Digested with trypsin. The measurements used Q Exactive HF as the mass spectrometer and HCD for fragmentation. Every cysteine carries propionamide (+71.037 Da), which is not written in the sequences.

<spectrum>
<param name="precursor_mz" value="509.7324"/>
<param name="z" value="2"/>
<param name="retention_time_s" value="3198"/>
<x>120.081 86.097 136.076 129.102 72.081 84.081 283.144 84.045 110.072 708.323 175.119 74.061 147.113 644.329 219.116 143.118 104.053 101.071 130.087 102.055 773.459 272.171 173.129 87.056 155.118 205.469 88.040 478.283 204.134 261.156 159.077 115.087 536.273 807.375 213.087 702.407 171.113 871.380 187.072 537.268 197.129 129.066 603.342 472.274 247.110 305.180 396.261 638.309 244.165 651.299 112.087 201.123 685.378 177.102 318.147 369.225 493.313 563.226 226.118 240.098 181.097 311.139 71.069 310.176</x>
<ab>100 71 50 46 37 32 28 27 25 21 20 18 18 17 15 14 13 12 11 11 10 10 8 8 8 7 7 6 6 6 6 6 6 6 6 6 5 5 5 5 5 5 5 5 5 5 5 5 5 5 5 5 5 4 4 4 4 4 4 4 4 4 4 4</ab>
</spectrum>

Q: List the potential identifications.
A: FYGDLM[Oxidation]EK
Certainty: 0.99
Runners-up: none

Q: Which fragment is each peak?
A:
| m/z | ion |
|---|---|
| 84.05 | immonium E-H2O |
| 84.08 | immonium K-NH3 |
| 86.10 | immonium L/I |
| 88.04 | immonium D |
| 102.06 | immonium E |
| 104.05 | immonium M |
| 120.08 | immonium F |
| 129.10 | y1-H2O |
| 130.09 | y1-NH3 |
| 136.08 | immonium Y |
| 147.11 | y1 |
| 283.14 | a2 |
| 311.14 | b2 |
| 472.27 | y4-CH4SO |
| 536.27 | y4 |
| 651.30 | y5 |
| 708.32 | y6 |
| 871.38 | y7 |

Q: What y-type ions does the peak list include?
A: y1, y4, y5, y6 and y7.

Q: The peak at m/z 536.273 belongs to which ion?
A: The ion y4 gives the peak at m/z 536.273; it corresponds to the last 4 residues (LMEK), charge 1+.